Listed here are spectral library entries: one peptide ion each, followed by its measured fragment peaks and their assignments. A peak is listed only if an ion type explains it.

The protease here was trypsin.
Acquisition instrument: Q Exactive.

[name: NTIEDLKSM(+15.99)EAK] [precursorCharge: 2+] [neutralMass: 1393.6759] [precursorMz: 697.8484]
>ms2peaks
129.103[79] y1-H2O
130.087[27] y1-NH3
147.113[40] y1
187.145[41] int TI-CO
188.104[80] a2
198.088[82] b2-H2O
215.139[15] int TI
216.099[100] b2
218.151[35] y2
243.133[11] int IE
311.172[29] b3-H2O
329.185[14] b3
358.163[18] int IED
430.229[11] y4-CH4SO
435.154[10] int SM(+15.99)EA
494.231[16] y4
517.264[45] y5-CH4SO
581.258[52] y5
709.352[16] y6
758.438[20] y7-CH4SO
937.461[20] y8
1066.495[33] y9
Probability correct: 0.99

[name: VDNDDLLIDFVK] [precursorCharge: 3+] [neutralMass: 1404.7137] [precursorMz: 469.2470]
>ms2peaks
120.081[100] immonium F
129.103[36] y1-H2O
130.086[29] y1-NH3
147.113[48] y1
199.181[21] int LL-CO
201.124[7] int DL-CO
215.103[10] b2
219.149[10] int FV-CO
227.175[9] int LL
229.118[39] int DL
230.078[46] int DN
235.108[41] int DF-CO
246.182[32] y2
247.145[5] int FV
263.103[26] int DF
329.147[6] b3
342.202[18] int DLL
345.105[40] int DND
376.188[44] int IDF
393.249[25] y3
444.171[9] b4
460.133[40] int DNDD
508.277[56] y4
559.198[11] b5
621.362[62] y5
734.446[10] y6
Probability correct: 0.99